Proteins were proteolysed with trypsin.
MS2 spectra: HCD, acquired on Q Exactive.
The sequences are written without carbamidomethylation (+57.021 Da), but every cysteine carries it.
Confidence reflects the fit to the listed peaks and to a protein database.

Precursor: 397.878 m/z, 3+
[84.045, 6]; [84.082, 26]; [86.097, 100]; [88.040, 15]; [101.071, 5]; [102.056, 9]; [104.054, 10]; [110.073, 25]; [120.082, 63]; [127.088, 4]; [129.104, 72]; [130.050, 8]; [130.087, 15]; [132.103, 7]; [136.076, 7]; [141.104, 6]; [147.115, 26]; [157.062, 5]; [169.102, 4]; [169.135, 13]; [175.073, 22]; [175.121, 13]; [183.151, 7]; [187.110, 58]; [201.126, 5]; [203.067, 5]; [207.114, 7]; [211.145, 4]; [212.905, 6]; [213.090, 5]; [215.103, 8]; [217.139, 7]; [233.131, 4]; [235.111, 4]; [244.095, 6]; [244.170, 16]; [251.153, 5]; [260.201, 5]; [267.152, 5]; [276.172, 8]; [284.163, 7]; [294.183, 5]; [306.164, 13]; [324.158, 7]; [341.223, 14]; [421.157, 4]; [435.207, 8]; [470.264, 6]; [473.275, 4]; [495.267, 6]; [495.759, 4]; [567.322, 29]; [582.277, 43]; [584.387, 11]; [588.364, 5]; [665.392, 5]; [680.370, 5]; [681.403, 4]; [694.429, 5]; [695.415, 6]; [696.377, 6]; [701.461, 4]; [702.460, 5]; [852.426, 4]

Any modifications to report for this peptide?
No, there is none to report.

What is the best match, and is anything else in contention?
DSFFKPPEPK - 99%

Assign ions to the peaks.
129.10: y1-H2O | 120.08: imm F | 187.11: y3 2+ | 567.32: y5 | 84.08: imm K-NH3 | 147.12: y1 | 175.07: a2 | 244.17: y2 | 88.04: a1 | 130.09: y1-NH3 | 102.06: imm E | 324.16: internal-PPE | 284.16: y5 2+ | 470.26: y4 | 695.42: y6 | 84.05: imm E-H2O | 203.07: b2

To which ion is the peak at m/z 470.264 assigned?
mz=470.264; ion=y4; description=the last 4 residues (PEPK), charge 1+